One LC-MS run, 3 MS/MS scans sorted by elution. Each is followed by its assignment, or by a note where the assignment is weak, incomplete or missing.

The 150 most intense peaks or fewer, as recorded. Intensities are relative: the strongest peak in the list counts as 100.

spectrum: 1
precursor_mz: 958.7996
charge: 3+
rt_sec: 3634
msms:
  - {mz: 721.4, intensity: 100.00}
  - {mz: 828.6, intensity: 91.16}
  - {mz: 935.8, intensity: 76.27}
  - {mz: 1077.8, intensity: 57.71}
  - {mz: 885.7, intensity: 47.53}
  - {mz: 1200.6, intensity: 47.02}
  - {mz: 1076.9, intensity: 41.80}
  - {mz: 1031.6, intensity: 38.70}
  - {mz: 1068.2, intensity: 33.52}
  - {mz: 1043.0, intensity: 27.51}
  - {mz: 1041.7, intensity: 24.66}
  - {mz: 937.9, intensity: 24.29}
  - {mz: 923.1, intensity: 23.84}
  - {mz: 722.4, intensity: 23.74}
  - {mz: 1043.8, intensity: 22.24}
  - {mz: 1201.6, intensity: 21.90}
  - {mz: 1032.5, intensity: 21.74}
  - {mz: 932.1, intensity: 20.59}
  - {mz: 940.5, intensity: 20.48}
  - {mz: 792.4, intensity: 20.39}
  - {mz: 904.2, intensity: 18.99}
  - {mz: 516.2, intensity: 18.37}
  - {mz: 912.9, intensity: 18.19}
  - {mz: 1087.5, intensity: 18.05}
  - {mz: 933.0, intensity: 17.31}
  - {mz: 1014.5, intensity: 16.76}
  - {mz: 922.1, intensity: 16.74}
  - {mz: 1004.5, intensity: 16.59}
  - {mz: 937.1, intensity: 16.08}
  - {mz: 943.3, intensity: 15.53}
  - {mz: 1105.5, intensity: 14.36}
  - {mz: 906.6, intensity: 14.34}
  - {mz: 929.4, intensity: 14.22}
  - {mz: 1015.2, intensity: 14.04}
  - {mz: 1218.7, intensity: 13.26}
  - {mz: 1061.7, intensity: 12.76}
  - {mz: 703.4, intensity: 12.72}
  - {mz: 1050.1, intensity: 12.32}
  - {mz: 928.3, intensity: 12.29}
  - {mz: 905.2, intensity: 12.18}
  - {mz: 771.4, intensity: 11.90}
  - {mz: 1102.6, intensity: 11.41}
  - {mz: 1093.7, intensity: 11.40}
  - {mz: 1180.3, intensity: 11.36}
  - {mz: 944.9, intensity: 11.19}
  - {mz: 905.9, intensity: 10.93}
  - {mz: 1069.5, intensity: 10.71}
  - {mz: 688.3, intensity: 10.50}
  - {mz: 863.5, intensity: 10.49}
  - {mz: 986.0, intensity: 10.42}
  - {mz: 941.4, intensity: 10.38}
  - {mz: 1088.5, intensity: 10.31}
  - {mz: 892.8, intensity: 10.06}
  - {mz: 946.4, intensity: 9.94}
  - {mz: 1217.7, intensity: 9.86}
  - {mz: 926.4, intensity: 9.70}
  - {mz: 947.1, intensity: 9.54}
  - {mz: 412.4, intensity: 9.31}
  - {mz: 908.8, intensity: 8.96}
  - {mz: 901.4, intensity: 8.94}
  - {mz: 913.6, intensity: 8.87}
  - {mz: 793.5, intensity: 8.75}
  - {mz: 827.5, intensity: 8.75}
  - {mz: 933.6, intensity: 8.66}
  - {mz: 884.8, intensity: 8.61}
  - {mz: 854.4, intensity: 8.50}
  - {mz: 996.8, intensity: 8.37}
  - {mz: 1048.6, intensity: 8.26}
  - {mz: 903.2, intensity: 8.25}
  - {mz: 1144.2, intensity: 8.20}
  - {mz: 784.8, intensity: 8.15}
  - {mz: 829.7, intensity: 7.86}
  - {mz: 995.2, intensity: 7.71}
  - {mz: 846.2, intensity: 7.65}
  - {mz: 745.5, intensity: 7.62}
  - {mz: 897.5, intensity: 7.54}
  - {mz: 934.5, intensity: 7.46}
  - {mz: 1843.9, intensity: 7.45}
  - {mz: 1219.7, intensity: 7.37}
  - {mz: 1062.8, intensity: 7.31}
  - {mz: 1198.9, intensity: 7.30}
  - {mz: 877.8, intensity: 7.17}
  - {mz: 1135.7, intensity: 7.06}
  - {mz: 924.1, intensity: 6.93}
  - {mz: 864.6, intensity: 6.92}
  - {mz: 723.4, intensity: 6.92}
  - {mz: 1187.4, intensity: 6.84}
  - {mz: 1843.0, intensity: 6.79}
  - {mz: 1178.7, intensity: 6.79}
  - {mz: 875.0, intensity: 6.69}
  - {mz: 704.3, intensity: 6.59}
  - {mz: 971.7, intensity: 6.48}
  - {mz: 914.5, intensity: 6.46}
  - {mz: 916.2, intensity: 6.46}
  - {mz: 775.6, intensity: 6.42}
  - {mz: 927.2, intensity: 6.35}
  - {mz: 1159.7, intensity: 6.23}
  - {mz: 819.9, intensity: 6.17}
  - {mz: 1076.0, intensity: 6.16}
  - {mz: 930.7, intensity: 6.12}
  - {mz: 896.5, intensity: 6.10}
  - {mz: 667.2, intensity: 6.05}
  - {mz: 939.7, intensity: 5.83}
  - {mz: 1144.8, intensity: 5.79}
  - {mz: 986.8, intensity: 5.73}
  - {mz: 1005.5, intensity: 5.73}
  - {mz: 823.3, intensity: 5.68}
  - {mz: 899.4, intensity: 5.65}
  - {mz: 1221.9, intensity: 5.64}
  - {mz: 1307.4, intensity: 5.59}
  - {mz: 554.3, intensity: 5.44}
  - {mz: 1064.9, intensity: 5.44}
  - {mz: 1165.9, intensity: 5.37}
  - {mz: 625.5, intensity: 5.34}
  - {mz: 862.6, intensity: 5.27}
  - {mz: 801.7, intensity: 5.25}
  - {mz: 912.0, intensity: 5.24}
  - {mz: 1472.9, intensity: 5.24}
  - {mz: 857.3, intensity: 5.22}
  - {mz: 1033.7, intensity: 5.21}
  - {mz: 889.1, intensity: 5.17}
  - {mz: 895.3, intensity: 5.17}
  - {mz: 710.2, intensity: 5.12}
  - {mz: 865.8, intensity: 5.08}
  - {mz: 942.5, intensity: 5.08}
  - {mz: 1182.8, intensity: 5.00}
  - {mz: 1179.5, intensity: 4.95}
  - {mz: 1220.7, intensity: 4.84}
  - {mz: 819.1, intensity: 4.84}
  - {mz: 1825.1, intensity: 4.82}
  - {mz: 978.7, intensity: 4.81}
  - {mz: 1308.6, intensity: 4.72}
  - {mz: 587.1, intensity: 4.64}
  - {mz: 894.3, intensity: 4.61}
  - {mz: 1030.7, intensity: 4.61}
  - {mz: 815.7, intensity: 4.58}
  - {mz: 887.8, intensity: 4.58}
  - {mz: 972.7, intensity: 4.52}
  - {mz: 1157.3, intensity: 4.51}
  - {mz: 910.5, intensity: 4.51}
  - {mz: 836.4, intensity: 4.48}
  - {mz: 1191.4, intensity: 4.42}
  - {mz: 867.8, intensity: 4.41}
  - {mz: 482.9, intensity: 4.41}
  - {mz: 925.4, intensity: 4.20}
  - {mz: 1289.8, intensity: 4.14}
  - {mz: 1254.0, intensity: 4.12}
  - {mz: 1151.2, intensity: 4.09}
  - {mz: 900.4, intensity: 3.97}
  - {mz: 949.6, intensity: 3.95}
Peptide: [Carbamyl]-SEAGEATTGGTTLPQAAADAPAAAPPDPAPK (prob. 65%)
Observed mass: 2873.377 Da
Interpreted peaks: [(412.4, "y4"), (721.4, "y7"), (792.4, "y8"), (863.5, "y9"), (1031.6, "y11"), (1102.6, "y12"), (1217.7, "y13"), (828.6, "y18++"), (935.8, "y20++"), (986.0, "y21++"), (1043.0, "y23++"), (1093.7, "y24++"), (1144.2, "y25++"), (904.2, "b10"), (1077.8, "b24++"), (703.4, "y7-H2O"), (1200.6, "y13-NH3"), (913.6, "b20-H2O++"), (1014.5, "y22++ or y11-NH3"), (704.3, "y7-H2O isotope"), (722.4, "y7 isotope"), (793.5, "y8 isotope"), (864.6, "y9 isotope"), (905.2, "b10 isotope"), (1032.5, "y11 isotope"), (1201.6, "y13-NH3 isotope")]

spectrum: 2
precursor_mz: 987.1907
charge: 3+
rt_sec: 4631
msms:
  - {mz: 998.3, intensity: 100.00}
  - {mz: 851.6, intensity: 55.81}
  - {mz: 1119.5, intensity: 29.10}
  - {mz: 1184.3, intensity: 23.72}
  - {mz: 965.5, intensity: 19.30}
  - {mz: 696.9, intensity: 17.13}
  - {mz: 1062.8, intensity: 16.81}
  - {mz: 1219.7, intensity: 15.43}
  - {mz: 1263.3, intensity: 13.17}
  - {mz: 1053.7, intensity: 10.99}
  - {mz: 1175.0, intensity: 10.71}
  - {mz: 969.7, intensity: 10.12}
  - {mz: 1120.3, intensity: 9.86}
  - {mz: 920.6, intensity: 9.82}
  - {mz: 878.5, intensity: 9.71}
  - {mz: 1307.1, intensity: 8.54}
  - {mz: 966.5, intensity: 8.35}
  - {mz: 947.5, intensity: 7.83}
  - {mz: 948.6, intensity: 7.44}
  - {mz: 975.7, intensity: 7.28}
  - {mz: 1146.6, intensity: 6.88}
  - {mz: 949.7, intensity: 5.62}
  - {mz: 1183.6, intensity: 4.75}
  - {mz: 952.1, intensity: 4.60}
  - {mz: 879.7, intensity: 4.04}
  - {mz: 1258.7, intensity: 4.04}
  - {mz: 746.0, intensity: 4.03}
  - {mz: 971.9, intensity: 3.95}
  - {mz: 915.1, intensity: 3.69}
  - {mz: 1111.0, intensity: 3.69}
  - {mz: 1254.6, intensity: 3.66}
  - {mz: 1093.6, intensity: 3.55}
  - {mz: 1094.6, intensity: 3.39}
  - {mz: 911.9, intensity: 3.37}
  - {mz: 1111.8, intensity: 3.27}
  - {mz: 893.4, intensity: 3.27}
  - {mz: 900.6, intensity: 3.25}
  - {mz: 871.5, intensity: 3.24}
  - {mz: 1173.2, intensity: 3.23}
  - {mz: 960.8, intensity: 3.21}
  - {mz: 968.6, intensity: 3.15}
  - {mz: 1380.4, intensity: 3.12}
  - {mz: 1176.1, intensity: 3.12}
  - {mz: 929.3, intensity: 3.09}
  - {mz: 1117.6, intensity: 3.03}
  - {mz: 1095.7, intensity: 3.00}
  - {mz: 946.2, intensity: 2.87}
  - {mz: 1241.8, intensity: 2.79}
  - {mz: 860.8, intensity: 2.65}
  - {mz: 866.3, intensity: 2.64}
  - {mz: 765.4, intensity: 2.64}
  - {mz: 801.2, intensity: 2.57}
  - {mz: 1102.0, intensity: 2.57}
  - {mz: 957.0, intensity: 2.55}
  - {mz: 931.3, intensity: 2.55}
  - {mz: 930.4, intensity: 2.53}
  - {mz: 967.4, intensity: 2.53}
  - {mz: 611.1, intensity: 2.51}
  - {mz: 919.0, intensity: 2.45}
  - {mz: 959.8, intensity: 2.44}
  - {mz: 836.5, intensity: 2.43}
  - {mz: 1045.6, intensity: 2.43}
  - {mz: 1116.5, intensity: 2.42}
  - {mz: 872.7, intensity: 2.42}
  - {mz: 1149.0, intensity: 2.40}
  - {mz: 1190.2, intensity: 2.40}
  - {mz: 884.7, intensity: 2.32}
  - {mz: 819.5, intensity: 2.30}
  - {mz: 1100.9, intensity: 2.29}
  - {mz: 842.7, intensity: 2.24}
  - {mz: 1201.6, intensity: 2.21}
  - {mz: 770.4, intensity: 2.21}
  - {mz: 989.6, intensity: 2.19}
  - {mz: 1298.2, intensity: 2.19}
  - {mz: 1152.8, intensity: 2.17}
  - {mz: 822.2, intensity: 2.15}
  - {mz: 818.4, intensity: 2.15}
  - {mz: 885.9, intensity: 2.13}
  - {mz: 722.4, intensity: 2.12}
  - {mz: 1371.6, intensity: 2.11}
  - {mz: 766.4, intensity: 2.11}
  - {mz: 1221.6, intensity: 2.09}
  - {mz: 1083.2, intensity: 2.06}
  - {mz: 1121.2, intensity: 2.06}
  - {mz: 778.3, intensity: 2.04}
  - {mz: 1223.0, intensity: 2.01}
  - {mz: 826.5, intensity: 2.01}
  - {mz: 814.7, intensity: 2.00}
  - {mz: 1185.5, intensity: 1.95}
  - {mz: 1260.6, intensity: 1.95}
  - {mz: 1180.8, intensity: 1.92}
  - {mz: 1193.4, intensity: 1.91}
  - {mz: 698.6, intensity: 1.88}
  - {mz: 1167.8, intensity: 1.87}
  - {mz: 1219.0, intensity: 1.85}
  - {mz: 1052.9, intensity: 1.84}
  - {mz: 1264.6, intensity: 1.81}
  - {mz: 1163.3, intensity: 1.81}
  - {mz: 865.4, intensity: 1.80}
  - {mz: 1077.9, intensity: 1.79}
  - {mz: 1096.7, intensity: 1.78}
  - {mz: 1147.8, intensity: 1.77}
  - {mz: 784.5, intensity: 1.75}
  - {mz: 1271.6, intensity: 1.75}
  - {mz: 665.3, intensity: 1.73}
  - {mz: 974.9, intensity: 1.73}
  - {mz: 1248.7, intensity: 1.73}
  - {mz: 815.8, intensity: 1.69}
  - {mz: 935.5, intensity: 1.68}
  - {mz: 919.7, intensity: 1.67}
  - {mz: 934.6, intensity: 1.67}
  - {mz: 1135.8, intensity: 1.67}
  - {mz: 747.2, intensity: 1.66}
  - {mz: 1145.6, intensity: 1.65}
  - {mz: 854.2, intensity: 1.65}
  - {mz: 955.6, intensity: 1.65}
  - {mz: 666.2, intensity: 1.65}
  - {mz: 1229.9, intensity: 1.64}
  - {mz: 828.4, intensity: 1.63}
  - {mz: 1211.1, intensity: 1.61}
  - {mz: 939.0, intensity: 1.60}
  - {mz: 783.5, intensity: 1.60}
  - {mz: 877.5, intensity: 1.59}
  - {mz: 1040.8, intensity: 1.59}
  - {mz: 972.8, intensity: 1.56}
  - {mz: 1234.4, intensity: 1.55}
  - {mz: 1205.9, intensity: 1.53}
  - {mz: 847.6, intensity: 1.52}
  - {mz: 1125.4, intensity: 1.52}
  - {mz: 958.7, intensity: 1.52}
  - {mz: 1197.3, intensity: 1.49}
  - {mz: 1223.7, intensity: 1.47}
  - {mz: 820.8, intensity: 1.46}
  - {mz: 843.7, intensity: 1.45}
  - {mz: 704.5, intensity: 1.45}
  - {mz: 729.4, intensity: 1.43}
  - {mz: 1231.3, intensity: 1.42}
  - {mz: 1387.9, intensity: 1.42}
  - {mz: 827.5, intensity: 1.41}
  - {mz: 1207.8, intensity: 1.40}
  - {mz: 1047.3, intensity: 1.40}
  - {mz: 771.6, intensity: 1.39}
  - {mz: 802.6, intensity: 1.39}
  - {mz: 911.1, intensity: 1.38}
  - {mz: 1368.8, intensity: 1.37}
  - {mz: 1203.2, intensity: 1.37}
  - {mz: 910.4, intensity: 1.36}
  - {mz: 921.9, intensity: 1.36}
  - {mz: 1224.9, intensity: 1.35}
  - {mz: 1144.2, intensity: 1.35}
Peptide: SLFSSAENEPPVPLVGN[Deamidated]WRPPQPVKGR (prob. 60%) or SLFSSAENEPPVPLVGNWRPPQ[Deamidated]PVKGR (prob. 25%)
Too few site-determining ions to place the modification firmly.
Observed mass: 2958.550 Da
Interpreted peaks (best match): [(878.5, "y8"), (696.9, "y12++"), (851.6, "y15++"), (998.3, "y18++"), (1062.8, "y19++"), (1119.5, "y20++"), (1184.3, "y21++"), (1219.7, "y22++"), (1263.3, "y23++"), (1307.1, "y24++"), (920.6, "y25+++"), (722.4, "b7"), (836.5, "b8"), (965.5, "b9"), (1258.7, "b12"), (1053.7, "y19-H2O++"), (966.5, "b9 isotope")]

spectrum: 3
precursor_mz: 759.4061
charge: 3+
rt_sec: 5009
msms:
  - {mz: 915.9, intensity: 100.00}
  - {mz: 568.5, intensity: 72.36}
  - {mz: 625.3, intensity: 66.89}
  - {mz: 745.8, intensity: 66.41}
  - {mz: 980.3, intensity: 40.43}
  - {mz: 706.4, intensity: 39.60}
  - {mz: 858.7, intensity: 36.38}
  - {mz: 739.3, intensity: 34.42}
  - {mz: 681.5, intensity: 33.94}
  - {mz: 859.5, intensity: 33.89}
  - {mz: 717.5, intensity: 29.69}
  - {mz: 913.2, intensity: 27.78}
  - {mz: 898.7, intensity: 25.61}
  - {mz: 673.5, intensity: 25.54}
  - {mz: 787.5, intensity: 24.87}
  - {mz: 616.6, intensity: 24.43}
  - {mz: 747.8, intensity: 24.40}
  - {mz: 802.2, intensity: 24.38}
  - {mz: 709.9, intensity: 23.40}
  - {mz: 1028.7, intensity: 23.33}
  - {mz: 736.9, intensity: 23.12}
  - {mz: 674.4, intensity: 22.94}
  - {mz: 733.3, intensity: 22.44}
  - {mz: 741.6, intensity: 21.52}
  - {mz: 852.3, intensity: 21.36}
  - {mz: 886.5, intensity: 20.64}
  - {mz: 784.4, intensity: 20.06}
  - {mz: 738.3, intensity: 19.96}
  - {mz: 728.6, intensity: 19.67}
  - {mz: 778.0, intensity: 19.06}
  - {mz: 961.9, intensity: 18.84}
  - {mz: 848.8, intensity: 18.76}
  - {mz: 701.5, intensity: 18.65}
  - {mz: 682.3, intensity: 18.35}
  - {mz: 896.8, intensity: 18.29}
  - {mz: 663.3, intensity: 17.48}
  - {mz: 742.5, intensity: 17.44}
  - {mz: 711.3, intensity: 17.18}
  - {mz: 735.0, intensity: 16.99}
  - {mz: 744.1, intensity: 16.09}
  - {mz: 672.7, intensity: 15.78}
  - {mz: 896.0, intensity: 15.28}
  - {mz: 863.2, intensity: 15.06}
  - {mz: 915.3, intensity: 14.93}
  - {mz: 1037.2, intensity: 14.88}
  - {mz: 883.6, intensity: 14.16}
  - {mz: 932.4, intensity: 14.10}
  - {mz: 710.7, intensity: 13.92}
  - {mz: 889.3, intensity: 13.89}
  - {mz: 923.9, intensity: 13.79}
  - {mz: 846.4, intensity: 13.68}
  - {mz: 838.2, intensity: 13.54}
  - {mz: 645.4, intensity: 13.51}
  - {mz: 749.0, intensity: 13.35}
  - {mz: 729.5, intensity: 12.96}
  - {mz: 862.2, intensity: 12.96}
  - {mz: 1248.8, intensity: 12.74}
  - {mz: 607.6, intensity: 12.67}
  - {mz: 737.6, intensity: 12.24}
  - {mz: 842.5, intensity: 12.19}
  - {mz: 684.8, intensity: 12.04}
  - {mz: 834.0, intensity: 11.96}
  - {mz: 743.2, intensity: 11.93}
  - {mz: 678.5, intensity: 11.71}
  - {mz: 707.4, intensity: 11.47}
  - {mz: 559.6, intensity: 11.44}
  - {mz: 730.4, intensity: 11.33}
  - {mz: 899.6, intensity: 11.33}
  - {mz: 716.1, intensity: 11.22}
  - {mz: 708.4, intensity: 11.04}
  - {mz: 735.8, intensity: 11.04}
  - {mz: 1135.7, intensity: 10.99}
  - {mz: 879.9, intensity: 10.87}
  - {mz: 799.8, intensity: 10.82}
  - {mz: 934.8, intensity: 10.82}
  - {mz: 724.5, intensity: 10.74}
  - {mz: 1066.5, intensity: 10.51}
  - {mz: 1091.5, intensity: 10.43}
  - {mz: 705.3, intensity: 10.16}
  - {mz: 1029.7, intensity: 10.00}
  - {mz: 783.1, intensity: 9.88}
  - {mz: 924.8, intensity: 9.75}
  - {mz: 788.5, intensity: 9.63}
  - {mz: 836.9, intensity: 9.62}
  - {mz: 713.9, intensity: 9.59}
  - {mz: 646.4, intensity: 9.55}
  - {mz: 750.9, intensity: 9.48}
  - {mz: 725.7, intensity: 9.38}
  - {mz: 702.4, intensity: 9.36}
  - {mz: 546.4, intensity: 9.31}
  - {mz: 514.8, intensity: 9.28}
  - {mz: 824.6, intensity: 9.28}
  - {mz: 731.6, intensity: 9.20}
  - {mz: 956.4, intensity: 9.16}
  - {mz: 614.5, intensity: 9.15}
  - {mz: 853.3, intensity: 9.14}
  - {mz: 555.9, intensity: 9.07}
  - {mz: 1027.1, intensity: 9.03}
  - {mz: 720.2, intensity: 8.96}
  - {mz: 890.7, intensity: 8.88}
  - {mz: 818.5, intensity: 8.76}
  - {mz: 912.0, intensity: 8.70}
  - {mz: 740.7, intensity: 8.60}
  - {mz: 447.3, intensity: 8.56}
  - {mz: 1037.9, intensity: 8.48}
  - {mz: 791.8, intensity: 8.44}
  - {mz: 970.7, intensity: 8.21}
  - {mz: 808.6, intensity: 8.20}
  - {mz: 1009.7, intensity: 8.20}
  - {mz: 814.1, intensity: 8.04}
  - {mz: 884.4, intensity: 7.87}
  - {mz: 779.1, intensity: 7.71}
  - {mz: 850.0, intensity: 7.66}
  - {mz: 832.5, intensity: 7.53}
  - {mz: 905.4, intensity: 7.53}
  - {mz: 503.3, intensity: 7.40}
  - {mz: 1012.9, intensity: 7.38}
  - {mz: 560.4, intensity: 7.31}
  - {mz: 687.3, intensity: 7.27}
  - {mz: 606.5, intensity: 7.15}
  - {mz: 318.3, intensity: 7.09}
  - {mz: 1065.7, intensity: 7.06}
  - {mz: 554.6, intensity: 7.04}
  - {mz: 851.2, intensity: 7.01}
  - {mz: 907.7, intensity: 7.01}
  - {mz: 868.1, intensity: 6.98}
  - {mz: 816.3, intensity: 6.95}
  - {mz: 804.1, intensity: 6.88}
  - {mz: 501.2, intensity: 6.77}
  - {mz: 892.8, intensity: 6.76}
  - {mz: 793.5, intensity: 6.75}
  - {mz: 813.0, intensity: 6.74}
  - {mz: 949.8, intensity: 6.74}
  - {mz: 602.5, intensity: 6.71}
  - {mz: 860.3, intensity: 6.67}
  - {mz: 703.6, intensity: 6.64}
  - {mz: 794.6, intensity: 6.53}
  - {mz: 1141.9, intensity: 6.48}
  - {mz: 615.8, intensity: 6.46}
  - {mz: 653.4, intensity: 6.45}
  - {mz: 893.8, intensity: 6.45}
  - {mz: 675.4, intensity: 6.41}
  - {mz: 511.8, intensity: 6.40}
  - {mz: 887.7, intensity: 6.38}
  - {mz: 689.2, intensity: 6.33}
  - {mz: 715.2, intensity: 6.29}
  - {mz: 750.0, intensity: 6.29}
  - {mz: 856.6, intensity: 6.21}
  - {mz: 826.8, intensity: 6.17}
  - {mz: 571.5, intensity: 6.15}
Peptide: [Carbamidomethyl]-GHLDNISNNLLIGAINIENGK (prob. 45%) or GH[Carbamidomethyl]LDNISNNLLIGAINIENGK (prob. 20%) or GHLD[Carbamidomethyl]NISNNLLIGAINIENGK (prob. 5%)
Too few site-determining ions to place the modification firmly.
Observed mass: 2275.196 Da
Interpreted peaks (best match): [(318.3, "y3"), (447.3, "y4"), (674.4, "y6"), (787.5, "y7"), (858.7, "y8"), (1028.7, "y10"), (514.8, "y10++"), (571.5, "y11++"), (1135.7, "b10"), (568.5, "b10++"), (1248.8, "b11"), (625.3, "b11++"), (681.5, "b12++"), (709.9, "b13++"), (745.8, "b14++"), (802.2, "b15++"), (915.9, "b17++"), (980.3, "b18++"), (1037.2, "b19++"), (1065.7, "b20++"), (675.4, "y6 isotope"), (788.5, "y7 isotope"), (1029.7, "y10 isotope")]

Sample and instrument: Organism: Mus musculus. Digestion: trypsin. The peptide ions were fragmented by CID; the mass spectrometer was LTQ Orbitrap Elite. MS2 resolution: low (0.5 m/z tolerance).